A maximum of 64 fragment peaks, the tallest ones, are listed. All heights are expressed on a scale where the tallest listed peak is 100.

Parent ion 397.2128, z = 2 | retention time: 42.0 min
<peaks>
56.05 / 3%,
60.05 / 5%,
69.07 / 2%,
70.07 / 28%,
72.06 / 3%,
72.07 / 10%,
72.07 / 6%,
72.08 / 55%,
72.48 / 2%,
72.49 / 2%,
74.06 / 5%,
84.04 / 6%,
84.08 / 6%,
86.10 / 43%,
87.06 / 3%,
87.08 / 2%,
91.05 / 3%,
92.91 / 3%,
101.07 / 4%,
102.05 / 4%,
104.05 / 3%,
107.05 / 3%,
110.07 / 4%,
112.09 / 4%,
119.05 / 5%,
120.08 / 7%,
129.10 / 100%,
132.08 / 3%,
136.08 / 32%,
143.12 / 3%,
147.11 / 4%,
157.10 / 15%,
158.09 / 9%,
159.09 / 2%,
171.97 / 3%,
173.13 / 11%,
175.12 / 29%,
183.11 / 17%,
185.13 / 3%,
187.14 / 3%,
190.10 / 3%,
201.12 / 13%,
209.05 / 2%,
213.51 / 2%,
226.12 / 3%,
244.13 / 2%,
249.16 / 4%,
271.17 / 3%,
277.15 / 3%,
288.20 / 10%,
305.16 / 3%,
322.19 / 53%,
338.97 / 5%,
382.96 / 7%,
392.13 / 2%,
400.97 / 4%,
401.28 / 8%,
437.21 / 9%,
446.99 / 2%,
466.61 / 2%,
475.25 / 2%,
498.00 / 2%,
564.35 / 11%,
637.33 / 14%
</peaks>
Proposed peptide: GVSLDFR
Reliability: 0.95
Calculated mass: 792.4130 Da; Precursor error: -2.5 ppm; Matched intensity: 63%; Bonds covered: 5 of 6; Protein: Uncharacterized protein (NITMOv2_0686, A0A0K2G937); Residues: 101-107; Observed mass: 792.411 Da; Order not shown by the fragments: G1-V2
Explained peaks:
  175.12 y1+
  322.19 y2+
  437.21 y3+
  637.33 y5+
  157.10 b2+
  244.13 b3+
  158.09 y1-NH3+
  305.16 y2-NH3+
  226.12 b3-H2O+
  129.10 a2+
  173.13 int SL-CO
  183.11 int SL-H2O
  201.12 int SL
  60.05 imm(S)
  72.08 imm(V)
  86.10 imm(L/I)
  112.09 imm(R-NH3)
  120.08 imm(F)

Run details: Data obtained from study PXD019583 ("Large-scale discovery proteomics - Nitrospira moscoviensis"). Species sampled: Nitrospira moscoviensis. The peptides come from proteins digested with trypsin. Instrument = Q Exactive.